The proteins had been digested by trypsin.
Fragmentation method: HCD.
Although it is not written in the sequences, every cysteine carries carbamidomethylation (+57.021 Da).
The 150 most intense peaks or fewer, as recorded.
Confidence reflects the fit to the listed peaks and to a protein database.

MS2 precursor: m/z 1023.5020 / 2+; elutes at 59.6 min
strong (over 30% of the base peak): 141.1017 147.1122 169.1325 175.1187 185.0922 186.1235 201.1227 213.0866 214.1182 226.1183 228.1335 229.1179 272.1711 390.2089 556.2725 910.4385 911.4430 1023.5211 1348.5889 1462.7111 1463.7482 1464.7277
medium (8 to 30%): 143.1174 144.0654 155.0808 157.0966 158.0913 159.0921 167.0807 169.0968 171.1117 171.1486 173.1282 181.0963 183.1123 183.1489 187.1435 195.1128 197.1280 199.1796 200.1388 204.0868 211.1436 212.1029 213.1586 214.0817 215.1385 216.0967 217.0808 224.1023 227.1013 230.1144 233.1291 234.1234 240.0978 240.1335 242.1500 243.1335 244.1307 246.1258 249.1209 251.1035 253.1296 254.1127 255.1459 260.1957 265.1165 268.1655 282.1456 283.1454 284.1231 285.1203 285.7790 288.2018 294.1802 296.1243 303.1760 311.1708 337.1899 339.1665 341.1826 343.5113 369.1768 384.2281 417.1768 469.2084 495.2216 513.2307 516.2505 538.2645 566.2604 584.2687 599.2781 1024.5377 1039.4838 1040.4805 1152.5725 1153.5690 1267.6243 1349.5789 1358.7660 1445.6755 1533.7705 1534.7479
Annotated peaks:
- 175.1187: y1 +R
- 303.1760: y3 +AG
- 390.2089: y4 +S
- 910.4385: y8
- 1039.4838: y9 +E
- 1152.5725: y10 +L
- 1533.7705: y14
- 195.1128: b2 +PP
- 282.1456: b3 +S
- 369.1768: b4 +S
- 513.2307: b6 +GS
- 584.2687: b7 +A
- 158.0913: y1-NH3
- 495.2216: b6-H2O
- 566.2604: b7-H2O
- 341.1826: a4
- 556.2725: a7
- 216.0967: internal-GSA
- 268.1655: internal-APV
- 311.1708: internal-PVN
- 911.4430: y8 13C
- 1040.4805: y9 13C
- 1153.5690: y10 13C
Putative peptide: PPSSGSAPVNLEPFFESAGR (confidence 99%)
Modifications: none
Formula: C91H136N24O30
Theoretical neutral mass: 2044.9854 Da
Error: +2.0 ppm
Intensity explained: 25%
Observed mass: 2044.989 Da
Stretches of unproven order: G5-S6, P8-N10, P13-E16, A18-G19